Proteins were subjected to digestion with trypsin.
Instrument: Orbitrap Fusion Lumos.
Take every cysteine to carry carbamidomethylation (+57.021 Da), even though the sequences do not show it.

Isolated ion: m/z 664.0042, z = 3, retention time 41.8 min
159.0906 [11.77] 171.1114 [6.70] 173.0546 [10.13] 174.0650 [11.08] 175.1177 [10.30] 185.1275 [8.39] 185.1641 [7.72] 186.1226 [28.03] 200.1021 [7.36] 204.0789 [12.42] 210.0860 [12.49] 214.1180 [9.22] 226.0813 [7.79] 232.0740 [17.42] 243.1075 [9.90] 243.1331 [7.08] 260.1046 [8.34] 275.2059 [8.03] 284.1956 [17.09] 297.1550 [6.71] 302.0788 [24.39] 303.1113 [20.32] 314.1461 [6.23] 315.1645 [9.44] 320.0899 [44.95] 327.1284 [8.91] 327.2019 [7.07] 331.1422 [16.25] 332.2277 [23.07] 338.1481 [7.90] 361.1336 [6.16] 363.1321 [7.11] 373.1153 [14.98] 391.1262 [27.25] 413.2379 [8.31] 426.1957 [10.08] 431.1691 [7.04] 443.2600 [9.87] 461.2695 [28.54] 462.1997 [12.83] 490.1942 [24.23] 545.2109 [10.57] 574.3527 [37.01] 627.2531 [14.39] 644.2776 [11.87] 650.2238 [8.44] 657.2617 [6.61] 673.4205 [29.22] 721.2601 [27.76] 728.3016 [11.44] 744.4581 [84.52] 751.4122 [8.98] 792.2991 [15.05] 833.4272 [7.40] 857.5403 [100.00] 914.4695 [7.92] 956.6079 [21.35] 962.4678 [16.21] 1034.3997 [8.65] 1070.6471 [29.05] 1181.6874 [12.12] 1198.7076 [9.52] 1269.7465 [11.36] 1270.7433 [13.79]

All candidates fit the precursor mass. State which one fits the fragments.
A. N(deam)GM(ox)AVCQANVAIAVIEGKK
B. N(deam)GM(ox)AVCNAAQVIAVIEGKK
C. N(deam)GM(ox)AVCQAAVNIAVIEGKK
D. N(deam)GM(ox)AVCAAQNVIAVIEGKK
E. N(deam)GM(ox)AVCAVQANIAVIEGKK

Answer: D
Matched ions (b and y): 12 for A, 14 for B, 13 for C, 19 for D and 14 for E.

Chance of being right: 0.98
Interpreted peaks:
* 171.1114 = int AV
* 173.0546 = b2
* 185.1275 = int IA
* 186.1226 = int GK
* 200.1021 = int AQ
* 204.0789 = int CA-CO
* 214.1180 = int NV
* 232.0740 = int CA
* 243.1075 = int QN
* 243.1331 = int IE
* 260.1046 = int VC
* 275.2059 = y2
* 284.1956 = int VIA
* 297.1550 = int EGK-H2O
* 302.0788 = b3-H2O
* 303.1113 = int CAA
* 314.1461 = int AQN
* 315.1645 = int EGK
* 320.0899 = b3
* 327.1284 = b4-CH4SO
* 327.2019 = int NVI
* 331.1422 = int AVC
* 332.2277 = y3
* 363.1321 = a4
* 373.1153 = b4-H2O
* 391.1262 = b4
* 413.2379 = int AVIE
* 426.1957 = b5-CH4SO
* 431.1691 = int CAAQ
* 443.2600 = y4-H2O
* 461.2695 = y4
* 462.1997 = a5
* 490.1942 = b5
* 574.3527 = y5
* 650.2238 = b6
* 657.2617 = b7-CH4SO
* 673.4205 = y6
* 721.2601 = b7
* 728.3016 = b8-CH4SO
* 744.4581 = y7
* 792.2991 = b8
* 857.5403 = y8
* 956.6079 = y9
* 1034.3997 = b10
* 1070.6471 = y10
* 1181.6874 = y11-NH3
* 1198.7076 = y11
* 1269.7465 = y12
* 1270.7433 = y12 13C